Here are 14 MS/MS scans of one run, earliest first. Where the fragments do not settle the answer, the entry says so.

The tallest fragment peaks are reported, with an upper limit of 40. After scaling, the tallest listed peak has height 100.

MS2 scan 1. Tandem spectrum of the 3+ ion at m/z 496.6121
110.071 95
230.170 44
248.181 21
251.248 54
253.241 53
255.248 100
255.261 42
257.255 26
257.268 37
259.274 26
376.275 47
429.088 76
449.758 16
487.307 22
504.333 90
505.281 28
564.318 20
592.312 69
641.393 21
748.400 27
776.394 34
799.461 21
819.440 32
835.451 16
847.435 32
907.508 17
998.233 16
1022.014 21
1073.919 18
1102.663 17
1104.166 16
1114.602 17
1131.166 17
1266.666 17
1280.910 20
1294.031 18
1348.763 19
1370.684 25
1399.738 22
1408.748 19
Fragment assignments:
ion	m/z
y1 +K(tmt)	376.28
y2 +Q	504.33
y3 +H	641.39
y5 +SA	799.46
b3 +(tmt)-TSS	505.28
b4 +S	592.31
b6 +PS	776.39
b7 +A	847.44
y2-NH3	487.31
a4	564.32
a6	748.40
a7	819.44
immonium H	110.07
tag ion	230.17
Possible peptides:
#1 (tmt)-TSSSPSAHQK(tmt) (0.99)
Monoisotopic mass: 1486.8146 Da; Mass error: -0.1 ppm; Protein match: Choline dehydrogenase (A0A3Q2FCK5); Location: 39-48

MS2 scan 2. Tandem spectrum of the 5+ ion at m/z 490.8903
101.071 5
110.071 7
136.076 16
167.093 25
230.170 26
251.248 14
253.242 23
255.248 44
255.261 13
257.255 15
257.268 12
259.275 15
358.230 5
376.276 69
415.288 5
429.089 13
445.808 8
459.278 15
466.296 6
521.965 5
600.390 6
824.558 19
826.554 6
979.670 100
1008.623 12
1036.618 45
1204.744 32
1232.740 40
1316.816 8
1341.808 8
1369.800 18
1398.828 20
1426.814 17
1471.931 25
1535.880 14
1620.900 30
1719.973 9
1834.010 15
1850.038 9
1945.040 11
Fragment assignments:
ion	m/z
y1 +K(tmt)	376.28
b2 +(tmt)-GA	358.23
b3 +T	459.28
b6 +YGK(tmt)	1036.62
b8 +PV	1232.74
b9 +H	1369.80
b10+++ +H(cam)	521.97
b11 +G	1620.90
b12 +V	1719.97
b13 +N	1834.01
y3-NH3	600.39
b14-NH3	1945.04
a6	1008.62
a8	1204.74
a9	1341.81
immonium Q	101.07
immonium H	110.07
immonium Y	136.08
tag ion	230.17
Possible peptides:
#1 (tmt)-GATYGK(tmt)PVHH(cam)GVNQLK(tmt) (0.50)
#2 (tmt)-GATYGK(tmt)PVH(cam)HGVNQLK(tmt) (0.20)
The fragments leave the site open.

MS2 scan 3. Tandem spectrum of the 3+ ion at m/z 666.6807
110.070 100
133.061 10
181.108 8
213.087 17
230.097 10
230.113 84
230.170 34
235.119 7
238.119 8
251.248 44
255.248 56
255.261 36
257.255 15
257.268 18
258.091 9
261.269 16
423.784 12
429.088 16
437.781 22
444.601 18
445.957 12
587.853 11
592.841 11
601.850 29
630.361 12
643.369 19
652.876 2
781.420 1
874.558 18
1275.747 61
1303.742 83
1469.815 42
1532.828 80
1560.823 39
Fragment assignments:
ion	m/z
y1 +N	133.06
y2 +P	230.11
b3 +(tmt)-TWK(tmt)	874.56
b3++	437.78
b7++	601.85
b8 +T	1303.74
b10 +PC(cam)	1560.82
y2-NH3	213.09
b7-H2O++	592.84
b8-H2O++	643.37
a8	1275.75
a10	1532.83
internal PC(cam)-CO	230.10
internal HP	235.12
internal PC(cam)	258.09
immonium H	110.07
tag ion	230.17
Possible peptides:
#1 (tmt)-TWK(tmt)PGSSTPC(cam)AHPN (0.80)

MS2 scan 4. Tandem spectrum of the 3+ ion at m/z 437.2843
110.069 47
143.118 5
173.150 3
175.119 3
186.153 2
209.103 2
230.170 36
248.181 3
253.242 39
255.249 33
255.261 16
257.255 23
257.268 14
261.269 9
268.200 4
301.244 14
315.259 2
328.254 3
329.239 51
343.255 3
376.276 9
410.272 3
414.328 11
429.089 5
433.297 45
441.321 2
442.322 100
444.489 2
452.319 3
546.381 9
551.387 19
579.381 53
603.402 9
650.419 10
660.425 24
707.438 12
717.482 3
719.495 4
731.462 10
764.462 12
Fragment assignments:
ion	m/z
y1 +K(tmt)	376.28
y2 +G	433.30
y3 +I	546.38
y4 +G	603.40
y5 +G	660.43
y6 +A	731.46
b1 +(tmt)-V	329.24
b2 +I	442.32
b3 +H	579.38
b4 +A	650.42
b5 +G	707.44
b6 +G	764.46
a1	301.24
a2	414.33
a3	551.39
internal HA	209.10
immonium H	110.07
tag ion	230.17
Possible peptides:
#1 (tmt)-VIHAGGIGK(tmt) (0.99)
Monoisotopic mass: 1308.8284 Da; Mass error: +2.1 ppm

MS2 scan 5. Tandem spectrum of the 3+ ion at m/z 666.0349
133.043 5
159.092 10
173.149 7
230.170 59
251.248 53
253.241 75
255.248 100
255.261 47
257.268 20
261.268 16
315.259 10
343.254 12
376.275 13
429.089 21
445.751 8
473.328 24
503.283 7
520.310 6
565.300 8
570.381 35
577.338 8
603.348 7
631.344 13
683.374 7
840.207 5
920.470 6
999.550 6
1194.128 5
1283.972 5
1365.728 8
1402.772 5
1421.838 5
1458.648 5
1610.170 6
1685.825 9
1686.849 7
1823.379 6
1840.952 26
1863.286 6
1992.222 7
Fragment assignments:
ion	m/z
y1 +K(tmt)	376.28
y2 +P	473.33
y3 +P	570.38
y8++	577.34
y10++ +PN(deam)	683.37
b1 +(tmt)-L	343.25
b2 +C(cam)	503.28
b3 +Q	631.34
a1	315.26
a3	603.35
immonium C(cam)	133.04
immonium W	159.09
tag ion	230.17
Possible peptides:
#1 (tmt)-LC(cam)QPN(deam)GSWRPPPK(tmt) (0.90)
Monoisotopic mass: 1995.0766 Da; Mass error: +3.1 ppm; Protein match: C3/C5 convertase (A0A3Q2CA44); Location: 68-80

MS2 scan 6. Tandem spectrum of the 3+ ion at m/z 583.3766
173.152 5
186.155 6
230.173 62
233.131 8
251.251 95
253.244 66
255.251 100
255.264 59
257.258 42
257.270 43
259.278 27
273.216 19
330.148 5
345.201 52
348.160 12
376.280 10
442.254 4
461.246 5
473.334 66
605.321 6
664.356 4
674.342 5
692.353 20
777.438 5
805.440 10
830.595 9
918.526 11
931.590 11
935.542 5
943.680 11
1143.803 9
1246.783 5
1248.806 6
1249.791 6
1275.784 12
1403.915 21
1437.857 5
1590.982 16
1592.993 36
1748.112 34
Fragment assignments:
ion	m/z
y1 +K(tmt)	376.28
y2 +P	473.33
y3 +K(tmt)	830.60
y4 +L	943.68
y6 +SI	1143.80
y8 +PY	1403.92
b1 +(tmt)-D	345.20
b2 +P	442.25
b3 +Y	605.32
b4 +S	692.35
b5 +I	805.44
b6 +L	918.53
b7 +K(tmt)	1275.78
b4-H2O	674.34
a4	664.36
a5	777.44
p	1748.11
internal PYS-H2O	330.15
internal PYS	348.16
internal PYSI	461.25
internal PYSILK(tmt)	931.59
tag ion	230.17
Possible peptides:
#1 (tmt)-DPYSILK(tmt)PK(tmt) (0.90)
Monoisotopic mass: 1747.0852 Da; Mass error: +13.0 ppm; Protein match: Cytochrome c oxidase subunit 5B, mitochondrial (A0A3Q2CEI9); Location: 57-65

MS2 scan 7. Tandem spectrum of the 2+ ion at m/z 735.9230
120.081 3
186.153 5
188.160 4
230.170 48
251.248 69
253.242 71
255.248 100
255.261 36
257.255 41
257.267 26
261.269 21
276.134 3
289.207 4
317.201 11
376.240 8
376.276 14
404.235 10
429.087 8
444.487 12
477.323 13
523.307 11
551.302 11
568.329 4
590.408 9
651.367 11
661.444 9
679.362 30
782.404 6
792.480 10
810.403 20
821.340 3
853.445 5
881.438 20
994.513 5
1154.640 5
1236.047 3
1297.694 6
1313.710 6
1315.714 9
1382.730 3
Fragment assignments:
ion	m/z
y1 +K(tmt)	376.28
y2 +T	477.32
y3 +L	590.41
y4 +A	661.44
y5 +M	792.48
y8 +SFQ	1154.64
b1 +(tmt)-S	317.20
b2 +S	404.24
b3 +F	551.30
b4 +Q	679.36
b5 +M	810.40
b6 +A	881.44
b7 +L	994.51
a1	289.21
a2	376.24
a3	523.31
a4	651.37
a5	782.40
a6	853.45
immonium F	120.08
tag ion	230.17
Possible peptides:
#1 (tmt)-SSFQMALTK(tmt) (0.99)
Monoisotopic mass: 1469.8318 Da; Mass error: -0.2 ppm; Protein match: Isocitrate dehydrogenase [NADP] (A0A3Q2C9H4); Location: 194-202

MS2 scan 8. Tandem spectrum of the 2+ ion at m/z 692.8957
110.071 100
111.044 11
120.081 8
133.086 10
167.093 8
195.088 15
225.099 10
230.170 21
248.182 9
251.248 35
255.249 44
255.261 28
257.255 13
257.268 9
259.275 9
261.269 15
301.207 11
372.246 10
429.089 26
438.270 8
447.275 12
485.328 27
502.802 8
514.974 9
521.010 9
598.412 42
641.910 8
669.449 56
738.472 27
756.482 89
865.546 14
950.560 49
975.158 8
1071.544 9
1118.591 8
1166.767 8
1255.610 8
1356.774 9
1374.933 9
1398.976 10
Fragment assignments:
ion	m/z
b1 +(tmt)-A	301.21
b2 +A	372.25
b3 +L	485.33
b4 +L	598.41
b5 +A	669.45
b6 +S	756.48
b7++ +H	447.28
b8 +G	950.56
b6-H2O	738.47
b7-H2O++	438.27
internal HG-CO	167.09
internal HG	195.09
internal SH	225.10
immonium H	110.07
tag ion	230.17
Possible peptides:
#1 (tmt)-AALLASHGIATM (0.99)
Monoisotopic mass: 1383.7747 Da; Mass error: +1.5 ppm

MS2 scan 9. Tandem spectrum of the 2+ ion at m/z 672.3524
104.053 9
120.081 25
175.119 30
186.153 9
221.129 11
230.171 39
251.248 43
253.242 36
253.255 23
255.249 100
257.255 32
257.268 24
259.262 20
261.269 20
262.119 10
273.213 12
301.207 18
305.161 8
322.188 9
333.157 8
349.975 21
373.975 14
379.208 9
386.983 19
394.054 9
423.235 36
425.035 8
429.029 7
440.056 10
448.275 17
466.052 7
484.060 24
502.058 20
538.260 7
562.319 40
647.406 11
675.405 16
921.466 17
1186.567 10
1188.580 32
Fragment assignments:
ion	m/z
y1 +R	175.12
y2 +F	322.19
y3 +T	423.24
y4 +D	538.26
b1 +(tmt)-A	301.21
b2 +F	448.28
b3 +N	562.32
b4 +L	675.41
b6 +MD	921.47
y2-NH3	305.16
a1	273.21
a4	647.41
immonium M	104.05
immonium F	120.08
tag ion	230.17
Possible peptides:
#1 (tmt)-AFNLMDTFR (0.99)
Monoisotopic mass: 1342.6906 Da; Mass error: -0.3 ppm; Protein match: Short chain dehydrogenase/reductase family 16C, member 5a (A0A3Q2DGL0); Location: 291-299

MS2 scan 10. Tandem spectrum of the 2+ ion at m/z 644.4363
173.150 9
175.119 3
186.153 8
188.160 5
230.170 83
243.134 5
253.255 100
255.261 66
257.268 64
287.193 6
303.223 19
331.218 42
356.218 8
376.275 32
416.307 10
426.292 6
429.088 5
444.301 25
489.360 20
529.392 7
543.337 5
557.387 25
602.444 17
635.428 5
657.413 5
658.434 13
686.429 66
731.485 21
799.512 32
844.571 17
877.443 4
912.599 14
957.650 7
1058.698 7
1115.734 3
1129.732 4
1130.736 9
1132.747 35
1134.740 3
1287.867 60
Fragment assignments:
ion	m/z
y1 +K(tmt)	376.28
y2 +L	489.36
y3 +L	602.44
y4 +Q(deam)	731.49
y5 +L	844.57
y6 +L	957.65
b1 +(tmt)-T	331.22
b2 +L	444.30
b3 +L	557.39
b4 +Q(deam)	686.43
b5 +L	799.51
b6 +L	912.60
b2-H2O	426.29
a1	303.22
a2	416.31
a3	529.39
a4	658.43
p-H2O++	635.43
p	1287.87
internal LQ(deam)	243.13
internal LLQ(deam)	356.22
tag ion	230.17
Possible peptides:
#1 (tmt)-TLLQ(deam)LLK(tmt) (0.98)
Monoisotopic mass: 1286.8579 Da; Mass error: +0.1 ppm

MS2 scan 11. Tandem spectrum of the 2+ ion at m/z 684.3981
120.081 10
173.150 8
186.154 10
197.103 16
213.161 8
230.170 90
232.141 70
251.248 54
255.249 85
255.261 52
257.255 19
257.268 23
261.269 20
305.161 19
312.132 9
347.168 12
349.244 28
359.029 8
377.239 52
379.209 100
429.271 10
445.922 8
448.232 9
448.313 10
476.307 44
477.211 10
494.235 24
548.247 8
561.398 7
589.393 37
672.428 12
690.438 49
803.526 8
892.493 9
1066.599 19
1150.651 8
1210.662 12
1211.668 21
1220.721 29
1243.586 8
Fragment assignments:
ion	m/z
y3 +GRF	379.21
y4 +N(deam)	494.24
y8	892.49
b1 +(tmt)-F	377.24
b2 +V	476.31
b3 +L	589.39
b4 +T	690.44
b5 +L	803.53
y2-NH3	305.16
y4-NH3	477.21
y5-NH3	548.25
b4-H2O	672.43
a1	349.24
a2	448.31
a3	561.40
internal VL	213.16
immonium F	120.08
tag ion	230.17
Possible peptides:
#1 (tmt)-FVLTLAN(deam)GRF (0.98)
Monoisotopic mass: 1366.7812 Da; Mass error: +0.3 ppm; Protein match: Dehydrogenase/reductase (SDR family) member 1 (A0A3Q2CI36); Location: 287-296

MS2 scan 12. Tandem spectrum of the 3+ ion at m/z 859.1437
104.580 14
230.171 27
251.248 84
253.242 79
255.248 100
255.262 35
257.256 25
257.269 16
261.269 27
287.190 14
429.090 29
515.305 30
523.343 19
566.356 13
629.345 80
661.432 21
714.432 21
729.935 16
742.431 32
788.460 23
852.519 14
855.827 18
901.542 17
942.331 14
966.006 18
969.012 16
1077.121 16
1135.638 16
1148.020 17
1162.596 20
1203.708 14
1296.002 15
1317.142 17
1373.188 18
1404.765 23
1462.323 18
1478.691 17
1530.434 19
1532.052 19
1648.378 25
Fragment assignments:
ion	m/z
y2 +FK(tmt)	523.34
y4 +H(cam)A	788.46
y5 +L	901.54
y10	1404.77
b1 +(tmt)-G	287.19
b3 +ID	515.31
b4 +N	629.35
b5 +L	742.43
a5	714.43
tag ion	230.17
Possible peptides:
#1 (tmt)-GIDNLTNTLSSLSELH(cam)AFK(tmt) (0.40)

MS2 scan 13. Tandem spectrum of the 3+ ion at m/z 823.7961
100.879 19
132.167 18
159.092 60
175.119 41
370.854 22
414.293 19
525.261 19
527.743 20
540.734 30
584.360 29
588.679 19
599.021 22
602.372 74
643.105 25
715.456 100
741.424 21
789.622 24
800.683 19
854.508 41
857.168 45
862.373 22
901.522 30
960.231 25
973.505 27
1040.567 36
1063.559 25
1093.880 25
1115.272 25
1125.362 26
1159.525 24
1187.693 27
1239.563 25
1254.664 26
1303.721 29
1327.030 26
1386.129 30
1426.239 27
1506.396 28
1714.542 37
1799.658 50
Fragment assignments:
ion	m/z
y1 +R	175.12
y7	741.42
y8 +I	854.51
y10 +GE	1040.57
y12 +DV	1254.66
b2 +(tmt)-AI	414.29
b4 +TS	602.37
b5 +L	715.46
b6 +W	901.52
b4-H2O	584.36
immonium W	159.09
Possible peptides:
#1 (tmt)-AITSLWSNIDVGEIGPQ(deam)ALVR (0.80)

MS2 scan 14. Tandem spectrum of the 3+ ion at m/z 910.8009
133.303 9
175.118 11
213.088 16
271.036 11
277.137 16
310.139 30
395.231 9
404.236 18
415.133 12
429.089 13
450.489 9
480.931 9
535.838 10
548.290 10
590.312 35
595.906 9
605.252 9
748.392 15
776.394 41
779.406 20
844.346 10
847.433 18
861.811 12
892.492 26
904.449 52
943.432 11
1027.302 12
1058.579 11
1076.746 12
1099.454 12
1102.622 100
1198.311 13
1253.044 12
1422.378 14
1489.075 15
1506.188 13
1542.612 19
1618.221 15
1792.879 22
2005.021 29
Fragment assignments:
ion	m/z
y1 +R	175.12
y7	779.41
y8 +L	892.49
y10 +PI	1102.62
b2 +(tmt)-SS	404.24
b3 +W	590.31
b4 +W	776.39
b5 +A	847.43
b6 +G	904.45
internal PD	213.09
internal PPD	310.14
Possible peptides:
#1 (tmt)-SSWWAGVQMGPPDPILGVTEAFR (0.90)
Monoisotopic mass: 2729.3838 Da; Mass error: -1.1 ppm; Protein match: Aspartate aminotransferase (A0A3Q2FD41); Location: 28-50

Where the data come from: The sample is from Cyprinodon variegatus. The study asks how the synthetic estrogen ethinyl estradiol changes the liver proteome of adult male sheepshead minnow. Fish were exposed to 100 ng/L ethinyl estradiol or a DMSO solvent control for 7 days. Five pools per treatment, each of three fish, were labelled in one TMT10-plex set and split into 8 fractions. Conditions of this sample: run type: fraction series; material: liver; sex: male; TMT mix: 5 ethinyl estradiol 100 ng/L pools and 5 solvent control (DMSO) pools; time: 7 days exposure. Protease used: trypsin. The peptides were measured on LTQ Orbitrap Elite.